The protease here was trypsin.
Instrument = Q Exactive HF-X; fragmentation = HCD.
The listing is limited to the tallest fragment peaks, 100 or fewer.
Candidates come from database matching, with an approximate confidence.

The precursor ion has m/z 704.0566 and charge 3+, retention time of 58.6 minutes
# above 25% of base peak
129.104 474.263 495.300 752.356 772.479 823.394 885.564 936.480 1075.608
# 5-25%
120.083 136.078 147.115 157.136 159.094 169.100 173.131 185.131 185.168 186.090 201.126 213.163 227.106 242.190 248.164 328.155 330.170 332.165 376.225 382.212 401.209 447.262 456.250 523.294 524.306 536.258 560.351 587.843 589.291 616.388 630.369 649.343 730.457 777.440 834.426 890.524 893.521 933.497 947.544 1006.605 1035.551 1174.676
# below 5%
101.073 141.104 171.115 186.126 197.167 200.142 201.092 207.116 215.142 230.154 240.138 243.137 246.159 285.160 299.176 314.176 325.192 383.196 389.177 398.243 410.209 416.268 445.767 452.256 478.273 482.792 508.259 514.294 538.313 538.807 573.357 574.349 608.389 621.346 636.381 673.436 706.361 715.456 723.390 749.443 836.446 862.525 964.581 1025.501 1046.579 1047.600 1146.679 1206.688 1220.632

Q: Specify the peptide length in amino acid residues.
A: 19 amino acid residues.

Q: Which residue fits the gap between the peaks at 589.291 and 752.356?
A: Difference 163.065, in line with tyrosine (Y) (residue mass 163.063).

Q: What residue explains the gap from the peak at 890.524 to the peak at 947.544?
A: Subtraction gives 57.020, which matches the residue mass of glycine (G) (57.021).

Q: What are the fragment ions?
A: 474.263 [y4], 823.394 [y7], 129.104 [y1-18], 936.480 [y8], 752.356 [y6], 1075.608 [b10], 120.083 [F immonium], 136.078 [Y immonium], 248.164 [y2], 777.440 [b7], 589.291 [y5], 1174.676 [b11], 186.090 [int GQ], 1035.551 [y9], 536.258 [int PAYGF], 649.343 [int PAYGFI], 242.190 [b2], 890.524 [b8], 157.136 [int LA-28], 185.131 [int LA], 169.100 [int PA], 328.155 [int PET], 947.544 [b9], 630.369 [b6], 185.168 [int VL-28], 587.843 [b11^2], 227.106 [int PE], 332.165 [int PAY], 456.250 [y4-18], 213.163 [int VL], 147.115 [y1], 101.073 [Q immonium], 285.160 [int GQV], 538.313 [b10^2], 299.176 [int IGQ], 141.104 [int PA-28], 1220.632 [y11], 171.115 [int IG], 862.525 [a8], 749.443 [a7], 230.154 [y2-18], 1146.679 [a11], 398.243 [int IGQV], 445.767 [b8^2]

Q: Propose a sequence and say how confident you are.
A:
#1 KIPAYGFIGQVLAYDPETK | secure, 99%
Probable second peptide in the scan: SLEALYGILATQK (2+, m/z 703.91): 201.126 [b2], 330.170 [b3], 376.225 [y3], 401.209 [b4], 447.262 [y4], 514.294 [b5], 560.351 [y5], 673.436 [y6], 730.457 [y7], 893.521 [y8], 1006.605 [y9], 1206.688 [y11]